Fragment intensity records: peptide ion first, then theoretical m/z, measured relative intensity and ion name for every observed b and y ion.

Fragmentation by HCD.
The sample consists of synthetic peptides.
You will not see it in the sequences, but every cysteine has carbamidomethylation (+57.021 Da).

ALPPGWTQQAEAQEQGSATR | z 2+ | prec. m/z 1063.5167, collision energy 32
m/z=175.12 i=20 annotation=y1;
m/z=276.17 i=10 annotation=y2;
m/z=491.26 i=20 annotation=y5;
m/z=619.32 i=30 annotation=y6;
m/z=748.36 i=20 annotation=y7;
m/z=876.42 i=30 annotation=y8;
m/z=922.93 i=90 annotation=y17²⁺;
m/z=947.45 i=60 annotation=y9;
m/z=971.46 i=999 annotation=y18²⁺;
m/z=1076.50 i=40 annotation=y10;
m/z=1147.53 i=70 annotation=y11;
m/z=1275.59 i=50 annotation=y12;
m/z=1403.65 i=30 annotation=y13;
m/z=1504.70 i=60 annotation=y14;
m/z=1690.78 i=10 annotation=y15;
m/z=1747.80 i=20 annotation=y16;
m/z=1844.85 i=50 annotation=y17

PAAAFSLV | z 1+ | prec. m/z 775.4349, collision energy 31
m/z=118.09 i=20 annotation=y1;
m/z=169.10 i=300 annotation=b2;
m/z=231.17 i=50 annotation=y2;
m/z=240.13 i=899 annotation=b3;
m/z=311.17 i=999 annotation=b4;
m/z=458.24 i=390 annotation=b5;
m/z=465.27 i=60 annotation=y4;
m/z=545.27 i=380 annotation=b6;
m/z=658.36 i=170 annotation=b7

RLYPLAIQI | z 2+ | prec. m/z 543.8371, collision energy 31
m/z=132.10 i=90 annotation=y1;
m/z=260.16 i=110 annotation=y2;
m/z=265.66 i=50 annotation=b4²⁺;
m/z=322.20 i=20 annotation=b5²⁺;
m/z=357.72 i=50 annotation=b6²⁺;
m/z=414.26 i=10 annotation=b7²⁺;
m/z=433.26 i=80 annotation=b3;
m/z=530.31 i=10 annotation=b4;
m/z=643.39 i=230 annotation=b5;
m/z=714.43 i=999 annotation=b6;
m/z=827.51 i=430 annotation=b7;
m/z=955.57 i=120 annotation=b8

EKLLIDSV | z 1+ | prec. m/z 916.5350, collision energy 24
m/z=258.14 i=260 annotation=b2;
m/z=371.23 i=410 annotation=b3;
m/z=484.31 i=649 annotation=b4;
m/z=597.40 i=999 annotation=b5;
m/z=659.40 i=340 annotation=y6;
m/z=712.42 i=959 annotation=b6;
m/z=799.46 i=500 annotation=b7

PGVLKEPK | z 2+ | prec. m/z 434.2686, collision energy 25
m/z=147.11 i=70 annotation=y1;
m/z=155.08 i=330 annotation=b2;
m/z=244.17 i=999 annotation=y2;
m/z=254.15 i=320 annotation=b3;
m/z=357.23 i=90 annotation=y6²⁺;
m/z=361.22 i=30 annotation=b7²⁺;
m/z=367.23 i=130 annotation=b4;
m/z=373.21 i=60 annotation=y3;
m/z=385.74 i=160 annotation=y7²⁺;
m/z=495.33 i=100 annotation=b5;
m/z=501.30 i=220 annotation=y4;
m/z=614.39 i=400 annotation=y5;
m/z=624.37 i=549 annotation=b6;
m/z=713.46 i=250 annotation=y6;
m/z=721.42 i=50 annotation=b7;
m/z=770.48 i=639 annotation=y7

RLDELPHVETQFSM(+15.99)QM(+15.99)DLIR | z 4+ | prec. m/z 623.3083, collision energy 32
m/z=175.12 i=360 annotation=y1;
m/z=288.20 i=220 annotation=y2;
m/z=362.70 i=20 annotation=b6²⁺;
m/z=385.22 i=130 annotation=b3;
m/z=396.21 i=30 annotation=y6²⁺;
m/z=401.29 i=220 annotation=y3;
m/z=431.23 i=629 annotation=b7²⁺;
m/z=440.23 i=40 annotation=b11³⁺;
m/z=469.73 i=90 annotation=y7²⁺;
m/z=480.77 i=230 annotation=b8²⁺;
m/z=513.24 i=20 annotation=y8²⁺;
m/z=514.26 i=200 annotation=b4;
m/z=516.31 i=579 annotation=y4;
m/z=518.26 i=100 annotation=b13³⁺;
m/z=545.29 i=549 annotation=b9²⁺;
m/z=567.28 i=40 annotation=b14³⁺;
m/z=595.81 i=589 annotation=b10²⁺;
m/z=627.35 i=529 annotation=b5;
m/z=659.84 i=999 annotation=b11²⁺;
m/z=663.35 i=440 annotation=y5;
m/z=724.40 i=80 annotation=b6;
m/z=733.38 i=420 annotation=b12²⁺;
m/z=776.89 i=190 annotation=b13²⁺;
m/z=791.41 i=509 annotation=y6;
m/z=861.46 i=190 annotation=b7;
m/z=938.44 i=160 annotation=y7;
m/z=960.53 i=110 annotation=b8;
m/z=1025.48 i=70 annotation=y8